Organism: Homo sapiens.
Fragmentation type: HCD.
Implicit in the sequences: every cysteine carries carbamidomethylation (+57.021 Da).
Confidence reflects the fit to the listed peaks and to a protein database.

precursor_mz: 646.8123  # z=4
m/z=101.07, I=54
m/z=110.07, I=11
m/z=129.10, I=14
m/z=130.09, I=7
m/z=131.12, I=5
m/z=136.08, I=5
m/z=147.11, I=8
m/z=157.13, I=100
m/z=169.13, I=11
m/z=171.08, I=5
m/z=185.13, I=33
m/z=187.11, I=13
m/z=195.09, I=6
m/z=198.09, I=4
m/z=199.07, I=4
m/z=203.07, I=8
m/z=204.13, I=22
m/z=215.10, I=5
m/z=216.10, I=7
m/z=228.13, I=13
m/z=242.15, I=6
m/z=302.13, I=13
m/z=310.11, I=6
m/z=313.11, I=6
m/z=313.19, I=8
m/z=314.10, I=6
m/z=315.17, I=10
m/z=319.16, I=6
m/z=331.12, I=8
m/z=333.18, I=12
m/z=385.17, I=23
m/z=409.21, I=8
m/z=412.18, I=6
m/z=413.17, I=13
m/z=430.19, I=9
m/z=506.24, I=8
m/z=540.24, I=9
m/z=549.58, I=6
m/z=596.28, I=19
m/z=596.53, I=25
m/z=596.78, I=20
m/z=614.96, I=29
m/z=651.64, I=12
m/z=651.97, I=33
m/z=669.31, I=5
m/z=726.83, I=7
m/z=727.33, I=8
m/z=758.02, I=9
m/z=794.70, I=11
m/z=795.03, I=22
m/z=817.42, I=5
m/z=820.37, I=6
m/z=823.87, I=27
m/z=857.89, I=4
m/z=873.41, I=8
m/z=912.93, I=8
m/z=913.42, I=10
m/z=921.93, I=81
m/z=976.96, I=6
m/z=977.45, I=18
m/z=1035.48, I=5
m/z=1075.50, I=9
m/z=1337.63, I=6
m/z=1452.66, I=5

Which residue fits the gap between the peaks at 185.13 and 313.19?
That is a gap of 128.06, so it matches glutamine (Q) (residue mass 128.06).

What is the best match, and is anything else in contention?
ALQSDVQPVGHDYVEEVRNDEGK
Conf.: 99%
Lower-ranked matches: none

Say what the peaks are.
  147.11 y1
  204.13 y2
  333.18 y3
  817.42 y7
  409.21 y7++
  1075.50 y9
  1337.63 y11
  1452.66 y12
  726.83 y12++
  823.87 y14++
  549.58 y14+++
  873.41 y15++
  921.93 y16++
  614.96 y16+++
  758.02 y20+++
  185.13 b2
  313.19 b3
  129.10 y1-H2O
  130.09 y1-NH3
  187.11 y2-NH3
  315.17 y3-H2O
  430.19 y4-H2O
  912.93 y16-H2O++
  913.42 y16-NH3++
  976.96 y17-H2O++
  977.45 y17-NH3++
  157.13 a2
  195.09 internal GH
  198.09 internal QS-H2O
  203.07 internal SD
  215.10 internal DV
  216.10 internal QS
  228.13 internal VQ
  242.15 internal LQ
  302.13 internal SDV
  310.11 internal GHD
  313.11 internal QSD-H2O
  331.12 internal QSD
  506.24 internal PVGHD
  101.07 Q immonium
  110.07 H immonium
  136.08 Y immonium
  727.33 y12++ isotope